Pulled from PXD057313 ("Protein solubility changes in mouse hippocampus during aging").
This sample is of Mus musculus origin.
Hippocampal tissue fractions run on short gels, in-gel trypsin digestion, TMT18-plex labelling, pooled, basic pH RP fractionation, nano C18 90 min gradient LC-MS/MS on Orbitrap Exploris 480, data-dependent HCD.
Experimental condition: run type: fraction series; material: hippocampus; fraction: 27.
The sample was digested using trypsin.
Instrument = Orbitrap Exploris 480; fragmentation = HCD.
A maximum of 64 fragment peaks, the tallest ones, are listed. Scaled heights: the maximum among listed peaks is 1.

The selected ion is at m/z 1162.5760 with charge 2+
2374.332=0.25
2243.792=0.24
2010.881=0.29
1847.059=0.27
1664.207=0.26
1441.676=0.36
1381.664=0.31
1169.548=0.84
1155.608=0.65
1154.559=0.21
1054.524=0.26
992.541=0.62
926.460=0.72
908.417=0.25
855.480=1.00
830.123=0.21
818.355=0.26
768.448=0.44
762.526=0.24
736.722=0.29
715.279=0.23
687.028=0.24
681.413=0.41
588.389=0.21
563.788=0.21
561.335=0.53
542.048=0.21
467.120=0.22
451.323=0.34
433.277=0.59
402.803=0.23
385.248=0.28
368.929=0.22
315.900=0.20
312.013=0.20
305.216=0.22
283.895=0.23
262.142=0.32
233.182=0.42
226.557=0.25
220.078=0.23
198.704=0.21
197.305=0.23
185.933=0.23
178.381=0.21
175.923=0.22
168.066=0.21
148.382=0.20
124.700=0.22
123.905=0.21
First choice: [TMTpro]-QQYSDQDYHSSTEK[TMTpro]
How sure: high
PTMs: a TMTpro tag on the N-terminus and a TMTpro tag on K14; Chemical formula: C87[13C]14H152N22[15N]4O36; Theoretical neutral mass: 2323.1214 Da; Explained intensity: 43%; Bond coverage: 10 of 13; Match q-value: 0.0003; Protein: Tight junction protein 2 (Tjp2, Q9Z0U1); Residues whose order the peaks leave open: Y3-D5, T12-E13
Annotation: 451.323 is y1, 681.413 is y3, 768.448 is y4, 855.480 is y5, 992.541 is y6, 1155.608 is y7, 433.277 is b1, 561.335 is b2, 926.460 is b5, 1054.524 is b6, 1169.548 is b7, 1381.664 is y9-NH3, 305.216 is tag ion